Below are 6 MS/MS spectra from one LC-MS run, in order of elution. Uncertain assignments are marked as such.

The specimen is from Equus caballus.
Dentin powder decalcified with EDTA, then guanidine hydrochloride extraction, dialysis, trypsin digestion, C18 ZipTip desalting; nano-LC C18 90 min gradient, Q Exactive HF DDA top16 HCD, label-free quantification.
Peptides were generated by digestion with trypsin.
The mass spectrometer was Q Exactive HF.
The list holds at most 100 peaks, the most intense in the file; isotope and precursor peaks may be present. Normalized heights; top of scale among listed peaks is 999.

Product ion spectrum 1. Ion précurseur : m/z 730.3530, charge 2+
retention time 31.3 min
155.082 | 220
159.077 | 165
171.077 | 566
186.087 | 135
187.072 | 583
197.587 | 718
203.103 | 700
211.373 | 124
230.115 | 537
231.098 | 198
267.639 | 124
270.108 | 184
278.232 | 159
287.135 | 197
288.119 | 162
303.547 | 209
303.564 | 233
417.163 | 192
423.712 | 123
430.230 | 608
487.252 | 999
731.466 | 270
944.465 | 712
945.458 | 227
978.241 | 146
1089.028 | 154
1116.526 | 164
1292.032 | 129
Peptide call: TQ[Deamidated]GEVDTIQGPGEK
Assignment confidence: probable, 90%
Runners-up: nothing close
Annotated peaks: internal GP at 155.082, internal Q[Deamidated]G-CO at 159.077, internal QG at 186.087, internal Q[Deamidated]G at 187.072, a2 at 203.103, b2 at 231.098, b3-H2O at 270.108, b3 at 288.119, b4 at 417.163, y4 at 430.230, y5 at 487.252, y9 at 944.465

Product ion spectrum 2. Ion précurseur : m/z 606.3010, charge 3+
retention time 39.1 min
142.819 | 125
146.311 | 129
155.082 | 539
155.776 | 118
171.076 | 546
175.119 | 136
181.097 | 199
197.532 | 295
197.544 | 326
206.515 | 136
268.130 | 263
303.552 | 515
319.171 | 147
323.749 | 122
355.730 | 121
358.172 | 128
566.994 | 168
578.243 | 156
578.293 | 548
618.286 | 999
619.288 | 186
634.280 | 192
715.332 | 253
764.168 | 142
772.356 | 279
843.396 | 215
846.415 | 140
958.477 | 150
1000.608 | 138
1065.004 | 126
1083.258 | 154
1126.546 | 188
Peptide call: GPP[Oxidation]GPVGP[Oxidation]P[Oxidation]GLAGPP[Oxidation]GESGR
Assignment confidence: outside chance, 30%
Runners-up: nothing close
Annotated peaks: b2 at 155.082, internal P[Oxidation]G at 171.076, y1 at 175.119, b3 at 268.130, y3 at 319.171, y7^2+ at 358.172, b7 at 578.293, y6 at 618.286, y6 M+1 at 619.288, y7 at 715.332, y8 at 772.356, y9 at 843.396, y12 at 1126.546

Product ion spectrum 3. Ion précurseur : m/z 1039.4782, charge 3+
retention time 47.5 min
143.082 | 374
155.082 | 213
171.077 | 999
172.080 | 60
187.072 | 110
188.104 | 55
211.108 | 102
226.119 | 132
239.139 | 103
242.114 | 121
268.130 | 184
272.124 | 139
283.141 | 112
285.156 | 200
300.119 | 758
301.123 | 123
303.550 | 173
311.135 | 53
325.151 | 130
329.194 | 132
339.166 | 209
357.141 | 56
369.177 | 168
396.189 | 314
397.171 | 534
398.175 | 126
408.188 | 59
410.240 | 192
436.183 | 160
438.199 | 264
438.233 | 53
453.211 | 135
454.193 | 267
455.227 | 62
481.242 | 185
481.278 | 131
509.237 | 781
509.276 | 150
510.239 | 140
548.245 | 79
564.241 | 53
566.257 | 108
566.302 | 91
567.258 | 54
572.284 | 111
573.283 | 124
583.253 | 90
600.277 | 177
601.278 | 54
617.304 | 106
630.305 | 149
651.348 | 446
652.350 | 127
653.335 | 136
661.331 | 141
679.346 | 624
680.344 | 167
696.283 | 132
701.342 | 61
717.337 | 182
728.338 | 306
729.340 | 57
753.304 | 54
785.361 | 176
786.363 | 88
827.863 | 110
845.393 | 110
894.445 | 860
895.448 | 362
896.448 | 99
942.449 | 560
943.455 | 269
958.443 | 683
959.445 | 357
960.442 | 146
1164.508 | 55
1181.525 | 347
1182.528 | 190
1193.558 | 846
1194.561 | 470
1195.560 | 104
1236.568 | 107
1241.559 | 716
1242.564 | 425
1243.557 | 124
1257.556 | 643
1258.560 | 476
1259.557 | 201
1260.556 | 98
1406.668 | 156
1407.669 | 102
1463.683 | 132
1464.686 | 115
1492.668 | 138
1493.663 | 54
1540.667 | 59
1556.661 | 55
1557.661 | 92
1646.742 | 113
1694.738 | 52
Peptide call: GLP[Oxidation]GPP[Oxidation]GAP[Oxidation]GPQGFQGPP[Oxidation]GEP[Oxidation]GEP[Oxidation]GASGPM[Oxidation]GPR
Assignment confidence: outside chance, 10%
Runners-up: GLP[Oxidation]GPP[Oxidation]GAP[Oxidation]GPQGFQGP[Oxidation]P[Oxidation]GEPGEP[Oxidation]GASGPM[Oxidation]GPR [outside chance, 10%]; GLP[Oxidation]GPP[Oxidation]GAP[Oxidation]GPQGFQGP[Oxidation]P[Oxidation]GEP[Oxidation]GEPGASGPM[Oxidation]GPR [outside chance, 10%]
The site of the modification is ambiguous.
Annotated peaks (best match): y3 at 329.194, a5 at 410.240, b5 at 438.233, y12-NH3^2+ at 564.241, y6-CH4SO at 566.302, y5 at 573.283, y6 at 630.305, a8 at 651.348, a8 M+1 at 652.350, y7-CH4SO at 653.335, b8-H2O at 661.331, b8 at 679.346, b8 M+1 at 680.344, y7 at 717.337, y9 at 845.393, y10-CH4SO at 894.445, y10-CH4SO M+1 at 895.448, y10-CH4SO M+2 at 896.448, y10 at 958.443, y10 M+1 at 959.445, y10 M+2 at 960.442, y13-CH4SO at 1193.558, y13-CH4SO M+1 at 1194.561, y13-CH4SO M+2 at 1195.560, y13 at 1257.556, y13 M+1 at 1258.560, y13 M+2 at 1259.557, y13 M+3 at 1260.556, b15 at 1406.668, b15 M+1 at 1407.669, b16 at 1463.683, b16 M+1 at 1464.686, y16-CH4SO at 1492.668, y16-CH4SO M+1 at 1493.663, y16 at 1556.661, y16 M+1 at 1557.661, y18-CH4SO at 1646.742

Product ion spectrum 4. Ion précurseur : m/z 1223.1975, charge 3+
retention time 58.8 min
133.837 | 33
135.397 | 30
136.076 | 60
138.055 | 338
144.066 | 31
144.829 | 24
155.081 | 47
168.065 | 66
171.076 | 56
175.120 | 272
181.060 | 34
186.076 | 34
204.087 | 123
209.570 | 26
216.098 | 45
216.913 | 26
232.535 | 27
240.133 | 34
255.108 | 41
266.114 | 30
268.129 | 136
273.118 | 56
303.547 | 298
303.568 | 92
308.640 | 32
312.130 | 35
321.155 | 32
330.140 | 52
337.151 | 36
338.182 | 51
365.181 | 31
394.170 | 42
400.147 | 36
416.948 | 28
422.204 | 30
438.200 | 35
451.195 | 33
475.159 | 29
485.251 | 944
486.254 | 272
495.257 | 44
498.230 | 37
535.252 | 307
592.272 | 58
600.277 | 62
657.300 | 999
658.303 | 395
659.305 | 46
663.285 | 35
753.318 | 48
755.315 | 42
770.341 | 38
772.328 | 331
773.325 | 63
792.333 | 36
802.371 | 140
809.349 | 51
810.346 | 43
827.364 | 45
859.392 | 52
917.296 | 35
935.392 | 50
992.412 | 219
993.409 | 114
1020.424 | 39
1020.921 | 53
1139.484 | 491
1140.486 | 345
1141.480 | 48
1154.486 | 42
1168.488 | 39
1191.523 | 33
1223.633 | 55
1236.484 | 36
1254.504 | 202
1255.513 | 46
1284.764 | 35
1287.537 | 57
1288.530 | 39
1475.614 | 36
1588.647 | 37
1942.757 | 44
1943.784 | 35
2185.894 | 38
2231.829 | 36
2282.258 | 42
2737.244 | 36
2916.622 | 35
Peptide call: GSQGSQGPAGPP[Oxidation]GPP[Oxidation]GP[Oxidation]PGPP[Oxidation]GPSGGGYDFGYDGDFYR
Assignment confidence: outside chance, 30%
Runners-up: GSQGSQGPAGP[Oxidation]PGPP[Oxidation]GPP[Oxidation]GPP[Oxidation]GPSGGGYDFGYDGDFYR [outside chance, 30%]
The site of the modification is ambiguous.
Annotated peaks (best match): immonium Y at 136.076, internal GP at 155.081, internal P[Oxidation]G at 171.076, y1 at 175.120, internal SQ at 216.098, b3-H2O at 255.108, internal GPP[Oxidation] at 268.129, b3 at 273.118, b4-H2O at 312.130, y2-NH3 at 321.155, b4 at 330.140, y2 at 338.182, internal PP[Oxidation]GP at 365.181, b5-NH3 at 400.147, internal PGPP[Oxidation]G at 422.204, internal P[Oxidation]GPP[Oxidation]G at 438.200, y3 at 485.251, y3 M+1 at 486.254, internal PP[Oxidation]GPP[Oxidation]G at 535.252, y4 at 600.277, y5 at 657.300, y5 M+1 at 658.303, y5 M+2 at 659.305, b9-NH3 at 753.318, b9 at 770.341, y6 at 772.328, y6 M+1 at 773.325, b10-H2O at 809.349, b10-H2O M+1 at 810.346, b10 at 827.364, y7 at 935.392, y8 at 992.412, y8 M+1 at 993.409, y19^2+ at 1020.424, y19^2+ M+1 at 1020.921, y9 at 1139.484, y9 M+1 at 1140.486, y9 M+2 at 1141.480, b14 at 1191.523, y10-H2O at 1236.484, y10 at 1254.504, y10 M+1 at 1255.513, y25^2+ at 1287.537, y14 at 1588.647, y18 at 1942.757

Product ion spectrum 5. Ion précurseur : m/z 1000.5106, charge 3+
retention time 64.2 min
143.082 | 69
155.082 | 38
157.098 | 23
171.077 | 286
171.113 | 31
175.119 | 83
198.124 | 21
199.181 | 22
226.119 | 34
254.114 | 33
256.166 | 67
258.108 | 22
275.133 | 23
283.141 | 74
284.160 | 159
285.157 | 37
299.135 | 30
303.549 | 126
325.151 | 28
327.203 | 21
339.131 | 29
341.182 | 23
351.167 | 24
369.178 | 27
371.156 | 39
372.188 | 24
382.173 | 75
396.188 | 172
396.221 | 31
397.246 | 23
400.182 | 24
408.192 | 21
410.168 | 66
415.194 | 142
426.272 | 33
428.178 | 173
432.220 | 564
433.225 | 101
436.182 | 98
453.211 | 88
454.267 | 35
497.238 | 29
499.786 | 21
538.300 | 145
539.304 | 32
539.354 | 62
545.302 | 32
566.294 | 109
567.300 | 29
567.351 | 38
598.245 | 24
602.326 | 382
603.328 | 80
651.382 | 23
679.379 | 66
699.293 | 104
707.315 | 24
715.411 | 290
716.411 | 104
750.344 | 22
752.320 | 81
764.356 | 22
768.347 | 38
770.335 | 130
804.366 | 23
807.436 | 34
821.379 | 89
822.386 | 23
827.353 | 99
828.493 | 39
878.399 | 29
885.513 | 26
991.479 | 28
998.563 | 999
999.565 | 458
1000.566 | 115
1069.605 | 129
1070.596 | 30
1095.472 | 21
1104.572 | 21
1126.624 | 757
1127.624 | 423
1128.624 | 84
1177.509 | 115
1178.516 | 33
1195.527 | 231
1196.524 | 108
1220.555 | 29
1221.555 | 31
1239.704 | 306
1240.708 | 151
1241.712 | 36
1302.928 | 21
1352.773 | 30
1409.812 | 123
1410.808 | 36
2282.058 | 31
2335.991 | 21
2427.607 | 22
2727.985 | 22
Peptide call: GPSGEP[Oxidation]GTAGPP[Oxidation]GTP[Oxidation]GPQGLLGAP[Oxidation]GILGLP[Oxidation]GSR
Assignment confidence: favoured, 65%
Runners-up: nothing close
Annotated peaks: internal P[Oxidation]G-CO at 143.082, b2 at 155.082, internal P[Oxidation]G at 171.077, internal GL at 171.113, y1 at 175.119, internal PQ-CO at 198.124, internal PQ at 226.119, internal P[Oxidation]GS at 258.108, internal GPQ at 283.141, internal P[Oxidation]GI at 284.160, b4 at 299.135, internal GPP[Oxidation]G at 325.151, internal GLP[Oxidation]G at 341.182, internal PP[Oxidation]GT at 369.178, internal PSGE at 371.156, internal P[Oxidation]GPQ at 396.188, internal PQGL at 396.221, internal P[Oxidation]GIL at 397.246, a5 at 400.182, b5-H2O at 410.168, y4-NH3 at 415.194, b5 at 428.178, y4 at 432.220, y4 M+1 at 433.225, internal P[Oxidation]GPQG at 453.211, internal P[Oxidation]GILG at 454.267, internal P[Oxidation]GTAGP at 497.238, y10^2+ at 499.786, y5 at 545.302, internal P[Oxidation]GPQGL at 566.294, internal P[Oxidation]GPQGL M+1 at 567.300, internal P[Oxidation]GILGL at 567.351, b7 at 598.245, y6 at 602.326, y6 M+1 at 603.328, b8 at 699.293, y7 at 715.411, y7 M+1 at 716.411, b9-H2O at 752.320, b9 at 770.335, b10 at 827.353, y8 at 828.493, y9 at 885.513, y10 at 998.563, y10 M+1 at 999.565, y10 M+2 at 1000.566, y11 at 1069.605, y12 at 1126.624, y12 M+1 at 1127.624, y12 M+2 at 1128.624, b14-H2O at 1177.509, b14-H2O M+1 at 1178.516, b14 at 1195.527, b14 M+1 at 1196.524, y13 at 1239.704, y13 M+1 at 1240.708, y13 M+2 at 1241.712, y15 at 1409.812, y15 M+1 at 1410.808

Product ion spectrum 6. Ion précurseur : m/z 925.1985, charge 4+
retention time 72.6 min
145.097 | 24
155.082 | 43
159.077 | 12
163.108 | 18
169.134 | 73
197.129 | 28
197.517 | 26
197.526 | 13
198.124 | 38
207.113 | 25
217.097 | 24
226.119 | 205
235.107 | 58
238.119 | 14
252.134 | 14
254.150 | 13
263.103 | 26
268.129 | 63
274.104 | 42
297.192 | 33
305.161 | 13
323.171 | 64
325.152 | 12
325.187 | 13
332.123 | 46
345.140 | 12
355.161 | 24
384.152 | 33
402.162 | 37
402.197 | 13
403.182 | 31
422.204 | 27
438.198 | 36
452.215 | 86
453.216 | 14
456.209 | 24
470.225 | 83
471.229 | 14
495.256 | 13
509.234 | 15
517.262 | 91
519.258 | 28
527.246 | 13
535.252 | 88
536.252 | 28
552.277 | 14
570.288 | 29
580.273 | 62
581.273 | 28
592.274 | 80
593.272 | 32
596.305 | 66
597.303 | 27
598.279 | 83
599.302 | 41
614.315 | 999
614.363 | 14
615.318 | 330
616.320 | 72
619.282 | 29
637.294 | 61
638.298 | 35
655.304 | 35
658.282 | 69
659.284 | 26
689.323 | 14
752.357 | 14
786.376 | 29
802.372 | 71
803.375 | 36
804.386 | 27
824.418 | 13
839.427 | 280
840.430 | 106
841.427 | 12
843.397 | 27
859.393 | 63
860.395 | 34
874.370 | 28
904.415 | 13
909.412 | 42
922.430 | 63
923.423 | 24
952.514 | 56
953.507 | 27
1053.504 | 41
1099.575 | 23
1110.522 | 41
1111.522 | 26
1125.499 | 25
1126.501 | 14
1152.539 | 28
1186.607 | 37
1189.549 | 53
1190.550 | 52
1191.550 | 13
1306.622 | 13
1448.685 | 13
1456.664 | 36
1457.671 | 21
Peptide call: TGDAGPVGPP[Oxidation]GPP[Oxidation]GP[Oxidation]PGPPGPPSGGFDFSFLPQPP[Oxidation]QEK
Assignment confidence: outside chance, 15%
Runners-up: TGDAGPVGPP[Oxidation]GP[Oxidation]PGPP[Oxidation]GPPGPPSGGFDFSFLPQPP[Oxidation]QEK [outside chance, 15%]
The site of the modification is ambiguous.
Annotated peaks (best match): internal GP at 155.082, b2 at 159.077, internal PV-CO at 169.134, internal PV at 197.129, internal PQ-CO at 198.124, internal FS-CO at 207.113, internal FS-H2O at 217.097, internal PQ at 226.119, internal FS at 235.107, internal PGP at 252.134, internal GPV at 254.150, internal FD at 263.103, internal GPP[Oxidation] at 268.129, b3 at 274.104, internal PQP at 323.171, internal GPP[Oxidation]G at 325.152, internal AGPV at 325.187, b4 at 345.140, b5-H2O at 384.152, b5 at 402.162, internal P[Oxidation]GPP[Oxidation]G at 438.198, y4 at 517.262, internal P[Oxidation]PGPPG at 519.258, internal PP[Oxidation]GPP[Oxidation]G at 535.252, internal PP[Oxidation]GPP[Oxidation]G M+1 at 536.252, a7 at 570.288, b7-H2O at 580.273, b7-H2O M+1 at 581.273, y5-H2O at 596.305, y5-H2O M+1 at 597.303, b7 at 598.279, y5 at 614.315, y5 M+1 at 615.318, y5 M+2 at 616.320, b8-H2O at 637.294, b8-H2O M+1 at 638.298, b8 at 655.304, b9 at 752.357, y7 at 839.427, y7 M+1 at 840.430, y7 M+2 at 841.427, b11-H2O at 904.415, b11 at 922.430, y8 at 952.514, y9 at 1099.575, y10 at 1186.607, b14 at 1189.549, b14 M+1 at 1190.550, b14 M+2 at 1191.550, b17 at 1456.664, b17 M+1 at 1457.671